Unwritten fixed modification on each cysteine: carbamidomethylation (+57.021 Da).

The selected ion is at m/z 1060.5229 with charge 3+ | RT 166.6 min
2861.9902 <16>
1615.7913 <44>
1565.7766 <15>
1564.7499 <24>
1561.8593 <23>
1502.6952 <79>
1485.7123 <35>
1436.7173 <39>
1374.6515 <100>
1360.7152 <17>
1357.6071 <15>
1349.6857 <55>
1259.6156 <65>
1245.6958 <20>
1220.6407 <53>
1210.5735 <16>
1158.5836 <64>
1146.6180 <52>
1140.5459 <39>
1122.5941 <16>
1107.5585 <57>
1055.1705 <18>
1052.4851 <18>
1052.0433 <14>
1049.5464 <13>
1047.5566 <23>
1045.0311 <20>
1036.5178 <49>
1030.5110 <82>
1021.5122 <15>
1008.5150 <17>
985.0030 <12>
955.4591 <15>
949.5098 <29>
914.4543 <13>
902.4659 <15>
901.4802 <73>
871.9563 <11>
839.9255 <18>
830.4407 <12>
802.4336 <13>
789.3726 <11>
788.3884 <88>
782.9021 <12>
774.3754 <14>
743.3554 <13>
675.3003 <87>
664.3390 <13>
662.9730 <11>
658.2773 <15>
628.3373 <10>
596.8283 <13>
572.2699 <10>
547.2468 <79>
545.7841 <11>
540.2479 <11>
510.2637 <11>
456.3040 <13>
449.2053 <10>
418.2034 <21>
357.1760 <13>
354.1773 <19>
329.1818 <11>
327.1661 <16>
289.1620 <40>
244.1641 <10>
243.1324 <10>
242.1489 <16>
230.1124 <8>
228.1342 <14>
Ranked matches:
  (+42.01)-SSKLTKDFSALESQLQDTQELLQEENR, 0.45
  SSK(+42.01)LTKDFSALESQLQDTQELLQEENR, 0.40
Localization is not certain.
Taxon: Homo sapiens
Observed mass: 3178.547 Da
Annotated peaks, taking the likeliest candidate: 289.1620 is y2, 418.2034 is y3, 547.2468 is y4, 675.3003 is y5, 788.3884 is y6, 901.4802 is y7, 1030.5110 is y8, 1158.5836 is y9, 1259.6156 is y10, 1374.6515 is y11, 1502.6952 is y12, 1615.7913 is y13, 802.4336 is b7, 949.5098 is b8, 1036.5178 is b9, 1107.5585 is b10, 1220.6407 is b11, 1349.6857 is b12, 1436.7173 is b13, 782.9021 is b14²⁺, 658.2773 is y5-NH3, 1140.5459 is y9-H2O, 1357.6071 is y11-NH3, 743.3554 is y12-NH3²⁺, 327.1661 is b3-H2O, 510.2637 is b9-NH3²⁺, 545.7841 is b10-NH3²⁺, 774.3754 is b14-NH3²⁺, 830.4407 is b15-H2O²⁺, 230.1124 is internal-TQ, 242.1489 is internal-QL, 243.1324 is internal-LE, 329.1818 is internal-SQL, 357.1760 is internal-LQD

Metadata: Derived from Homo sapiens. Recorded for this sample: material: colon mucosal biopsy (sigmoid colon); clinical group: healthy; treatment: formalin-fixed paraffin-embedded; time: 30 min at room temperature before stabilization; method: label-free nanoLC-MS/MS, Q Exactive Plus, positive HCD. Protease for the digest: trypsin. Spectra were acquired by HCD fragmentation.